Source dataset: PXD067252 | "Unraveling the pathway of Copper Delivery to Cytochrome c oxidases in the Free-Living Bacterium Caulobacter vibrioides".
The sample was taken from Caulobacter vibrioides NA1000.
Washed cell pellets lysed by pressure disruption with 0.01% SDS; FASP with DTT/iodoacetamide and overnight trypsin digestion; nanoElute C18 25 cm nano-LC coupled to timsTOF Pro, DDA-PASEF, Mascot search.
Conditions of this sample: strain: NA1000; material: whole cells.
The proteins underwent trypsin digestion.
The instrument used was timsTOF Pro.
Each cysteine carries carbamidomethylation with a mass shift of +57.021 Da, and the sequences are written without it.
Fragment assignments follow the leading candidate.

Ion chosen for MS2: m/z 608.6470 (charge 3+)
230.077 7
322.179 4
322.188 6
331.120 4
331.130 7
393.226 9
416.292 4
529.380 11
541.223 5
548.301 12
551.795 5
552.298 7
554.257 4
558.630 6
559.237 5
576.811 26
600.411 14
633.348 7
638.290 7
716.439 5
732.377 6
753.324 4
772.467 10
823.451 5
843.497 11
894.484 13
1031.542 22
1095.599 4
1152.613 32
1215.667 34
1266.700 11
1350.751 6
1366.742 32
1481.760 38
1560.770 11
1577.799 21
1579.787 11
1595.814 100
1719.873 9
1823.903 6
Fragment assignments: 416.292 y3 +LKR | 529.380 y4 +L | 600.411 y5 +A | 772.467 y7 +GD | 843.497 y8 +A | 1095.599 y10 +HD | 548.301 y10++ | 1152.613 y11 +G | 576.811 y11++ | 633.348 y12++ +L | 1366.742 y13 +T | 1481.760 y14 +D | 1595.814 y15 +N | 559.237 b5 | 732.377 y14-H2O++ | 1577.799 y15-H2O | 541.223 b5-H2O | 230.077 ND internal
ID: DINDTLGHDAGDALLKR
Confidence: very high
Modifications: none | Monoisotopic mass: 1822.9173 Da | Intensity explained: 63% | Backbone bonds with an ion: 11 of 16 | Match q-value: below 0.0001 | Observed mass: 1822.919 Da | Residues whose order the peaks leave open: D1-I2, H8-D9, G11-D12, L15-R17